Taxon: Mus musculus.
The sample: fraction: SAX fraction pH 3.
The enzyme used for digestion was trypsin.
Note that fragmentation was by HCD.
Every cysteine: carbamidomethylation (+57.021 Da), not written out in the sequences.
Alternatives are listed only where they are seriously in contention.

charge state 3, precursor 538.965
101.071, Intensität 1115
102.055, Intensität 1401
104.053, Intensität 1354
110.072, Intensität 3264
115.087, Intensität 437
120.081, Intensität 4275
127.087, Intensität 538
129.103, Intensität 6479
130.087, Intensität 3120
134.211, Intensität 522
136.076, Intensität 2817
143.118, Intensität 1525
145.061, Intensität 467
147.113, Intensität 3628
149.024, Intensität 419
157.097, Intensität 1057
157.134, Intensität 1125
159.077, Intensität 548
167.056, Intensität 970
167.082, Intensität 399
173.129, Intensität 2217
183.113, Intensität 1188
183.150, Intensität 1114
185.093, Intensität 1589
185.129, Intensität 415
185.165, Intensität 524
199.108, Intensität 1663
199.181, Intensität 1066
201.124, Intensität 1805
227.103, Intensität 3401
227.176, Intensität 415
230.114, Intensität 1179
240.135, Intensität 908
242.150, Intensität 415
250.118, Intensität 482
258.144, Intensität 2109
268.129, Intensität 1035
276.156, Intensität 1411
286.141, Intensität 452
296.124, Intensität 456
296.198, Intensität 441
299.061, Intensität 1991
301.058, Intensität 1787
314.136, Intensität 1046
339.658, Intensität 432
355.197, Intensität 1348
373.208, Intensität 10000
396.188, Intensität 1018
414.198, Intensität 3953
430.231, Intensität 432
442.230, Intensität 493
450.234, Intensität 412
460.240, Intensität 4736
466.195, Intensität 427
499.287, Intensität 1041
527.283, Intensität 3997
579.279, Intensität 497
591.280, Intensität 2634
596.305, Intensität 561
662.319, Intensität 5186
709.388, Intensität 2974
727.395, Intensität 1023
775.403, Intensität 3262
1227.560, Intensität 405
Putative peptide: PSTQLLSLLAMSPEK (confident)
Calculated monoisotopic mass: 1613.8698 Da
Intensity explained: 76%
Bond coverage: 12 of 14
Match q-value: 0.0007
Neutral mass: 1613.873 Da
Order not shown by the fragments: P1-S2, L6-S7
Annotated peaks:
- 101.071: imm(Q)
- 102.055: imm(E)
- 104.053: imm(M)
- 129.103: y1-H2O
- 130.087: y1-NH3
- 147.113: y1
- 157.097: a2
- 157.134: internal-LA-CO
- 167.082: b2-H2O
- 173.129: internal-LS-CO
- 183.113: internal-LS-H2O
- 185.093: b2
- 185.129: internal-LA
- 199.108: internal-PE-CO
- 199.181: internal-LL-CO
- 201.124: internal-LS
- 227.103: internal-PE
- 227.176: internal-LL
- 230.114: internal-TQ
- 242.150: internal-QL
- 258.144: a3
- 268.129: b3-H2O
- 276.156: y2
- 286.141: b3
- 296.124: internal-SPE-H2O
- 314.136: internal-SPE
- 355.197: y3-H2O
- 373.208: y3
- 396.188: b4-H2O
- 414.198: b4
- 430.231: internal-STQL
- 442.230: y4-H2O
- 460.240: y4
- 499.287: a5
- 527.283: b5
- 591.280: y5
- 662.319: y6
- 709.388: b7-H2O
- 727.395: b7
- 775.403: y7